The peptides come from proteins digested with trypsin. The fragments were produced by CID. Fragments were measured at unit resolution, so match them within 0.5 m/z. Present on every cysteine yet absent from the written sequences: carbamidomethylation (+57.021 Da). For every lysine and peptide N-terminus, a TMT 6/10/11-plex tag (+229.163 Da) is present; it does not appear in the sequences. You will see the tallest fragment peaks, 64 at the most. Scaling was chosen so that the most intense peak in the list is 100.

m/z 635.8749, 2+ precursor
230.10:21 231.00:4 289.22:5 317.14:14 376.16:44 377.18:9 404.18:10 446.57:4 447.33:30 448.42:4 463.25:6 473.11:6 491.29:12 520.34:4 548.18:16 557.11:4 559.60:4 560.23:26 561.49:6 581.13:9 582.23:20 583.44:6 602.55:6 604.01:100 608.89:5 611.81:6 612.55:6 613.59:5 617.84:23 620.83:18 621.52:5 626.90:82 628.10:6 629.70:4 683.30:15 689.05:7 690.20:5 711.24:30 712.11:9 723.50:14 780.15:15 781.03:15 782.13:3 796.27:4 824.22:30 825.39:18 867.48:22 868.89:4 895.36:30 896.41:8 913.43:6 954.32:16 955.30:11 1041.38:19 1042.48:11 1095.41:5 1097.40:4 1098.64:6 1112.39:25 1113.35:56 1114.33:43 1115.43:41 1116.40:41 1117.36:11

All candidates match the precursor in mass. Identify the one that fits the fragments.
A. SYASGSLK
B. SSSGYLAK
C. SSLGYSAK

Candidate B, SSSGYLAK. The counts of b and y ions that match are 5 for A, 14 for B and 8 for C.

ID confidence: 0.99
Labelled peaks:
| m/z | ion |
|---|---|
| 289.22 | a1 |
| 317.14 | b1 |
| 376.16 | y1 or a2 |
| 404.18 | b2 |
| 447.33 | y2 |
| 448.42 | y2 isotope |
| 463.25 | a3 |
| 473.11 | b3-H2O |
| 491.29 | b3 |
| 548.18 | b4 |
| 560.23 | y3 |
| 626.90 | precursor-H2O++ |
| 711.24 | b5 |
| 712.11 | b5 isotope |
| 723.50 | y4 |
| 780.15 | y5 |
| 796.27 | a6 |
| 824.22 | b6 |
| 825.39 | b6 isotope |
| 867.48 | y6 |
| 895.36 | b7 |
| 896.41 | b7 isotope |
| 954.32 | y7 |
| 955.30 | y7 isotope |